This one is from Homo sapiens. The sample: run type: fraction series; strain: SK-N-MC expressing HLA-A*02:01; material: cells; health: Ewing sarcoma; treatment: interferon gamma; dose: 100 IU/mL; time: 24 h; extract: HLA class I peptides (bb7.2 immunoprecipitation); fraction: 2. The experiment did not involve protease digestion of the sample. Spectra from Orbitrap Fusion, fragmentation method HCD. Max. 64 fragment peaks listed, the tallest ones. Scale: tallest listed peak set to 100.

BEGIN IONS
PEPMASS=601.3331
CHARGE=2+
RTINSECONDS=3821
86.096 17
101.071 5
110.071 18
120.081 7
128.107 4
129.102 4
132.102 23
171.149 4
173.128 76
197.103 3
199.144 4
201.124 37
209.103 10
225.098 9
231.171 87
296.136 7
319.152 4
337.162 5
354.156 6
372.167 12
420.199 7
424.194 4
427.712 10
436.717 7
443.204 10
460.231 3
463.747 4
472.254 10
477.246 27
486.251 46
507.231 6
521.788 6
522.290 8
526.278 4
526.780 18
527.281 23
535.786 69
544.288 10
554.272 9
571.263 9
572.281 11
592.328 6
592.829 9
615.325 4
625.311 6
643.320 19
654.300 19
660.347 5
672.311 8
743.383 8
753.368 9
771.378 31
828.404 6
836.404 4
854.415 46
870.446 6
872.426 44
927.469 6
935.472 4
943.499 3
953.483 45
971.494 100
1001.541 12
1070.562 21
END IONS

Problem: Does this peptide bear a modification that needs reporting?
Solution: None to report.

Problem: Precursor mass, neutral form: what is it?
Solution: Neutral mass = 2 × (m/z − 1.00728) = 1200.652 Da.

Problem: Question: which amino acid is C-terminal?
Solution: L/I, leucine or isoleucine.

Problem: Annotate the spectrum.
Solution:
m/z 132.102: y1 +L
m/z 231.171: y2 +V
m/z 1001.541: y9
m/z 201.124: b2 +TV
m/z 572.281: b5 +FSH
m/z 643.320: b6 +A
m/z 771.378: b7 +Q
m/z 872.426: b8 +T
m/z 436.717: b8++
m/z 971.494: b9 +V
m/z 486.251: b9++
m/z 1070.562: b10 +V
m/z 535.786: b10++
m/z 554.272: b5-H2O
m/z 625.311: b6-H2O
m/z 753.368: b7-H2O
m/z 854.415: b8-H2O
m/z 427.712: b8-H2O++
m/z 953.483: b9-H2O
m/z 477.246: b9-H2O++
m/z 526.780: b10-H2O++
m/z 173.128: a2
m/z 544.288: a5
m/z 615.325: a6
m/z 743.383: a7
m/z 943.499: a9
m/z 592.328: prec-H2O++
m/z 171.149: int(VV-CO)
m/z 197.103: int(SH-CO)
m/z 199.144: int(VV)
m/z 209.103: int(HA)
m/z 225.098: int(SH)
m/z 296.136: int(SHA)
m/z 337.162: int(HAQ)
m/z 354.156: int(FSH-H2O)
m/z 372.167: int(FSH)
m/z 424.194: int(SHAQ)
m/z 443.204: int(FSHA)
m/z 86.096: Imm-L/I
m/z 101.071: Imm-Q
m/z 110.071: Imm-H
m/z 120.081: Imm-F
m/z 527.281: b10-H2O++ iso1
m/z 592.829: prec-H2O++ iso1

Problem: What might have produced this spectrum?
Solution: TVFSHAQTVVL, probability 0.99

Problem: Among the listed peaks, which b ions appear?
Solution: b2, b5, b6, b7, b8, b9 and b10.